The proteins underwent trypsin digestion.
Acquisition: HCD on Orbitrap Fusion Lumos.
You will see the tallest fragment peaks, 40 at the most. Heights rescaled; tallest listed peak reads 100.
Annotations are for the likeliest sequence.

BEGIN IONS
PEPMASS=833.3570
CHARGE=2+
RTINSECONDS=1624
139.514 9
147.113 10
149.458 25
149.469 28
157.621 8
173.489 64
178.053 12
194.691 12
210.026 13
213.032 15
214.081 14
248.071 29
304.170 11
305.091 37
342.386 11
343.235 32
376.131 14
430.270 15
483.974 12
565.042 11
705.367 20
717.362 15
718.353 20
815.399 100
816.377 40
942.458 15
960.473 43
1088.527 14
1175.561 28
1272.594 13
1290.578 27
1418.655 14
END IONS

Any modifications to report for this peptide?
Yes, specifically carbamidomethylation on C2.

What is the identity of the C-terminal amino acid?
K, lysine.

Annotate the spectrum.
147.113 [y1], 248.071 [b2], 305.091 [b3], 343.235 [y3], 376.131 [b4], 430.270 [y4], 942.458 [y9-H2O], 960.473 [y9], 1088.527 [y10], 1175.561 [y11], 1272.594 [y12-H2O], 1290.578 [y12], 1418.655 [y14]

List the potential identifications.
SC[Carbamidomethyl]GADSQSENEASPVK
Posterior probability: 99%

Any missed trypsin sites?
No.

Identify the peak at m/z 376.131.
At m/z 376.131: b4, corresponding to the first 4 residues (SCGA), charge 1+.

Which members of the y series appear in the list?
y1, y3, y4, y9, y10, y11, y12 and y14.

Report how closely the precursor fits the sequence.
The error is +2.8 ppm relative to the theoretical m/z of 833.3547.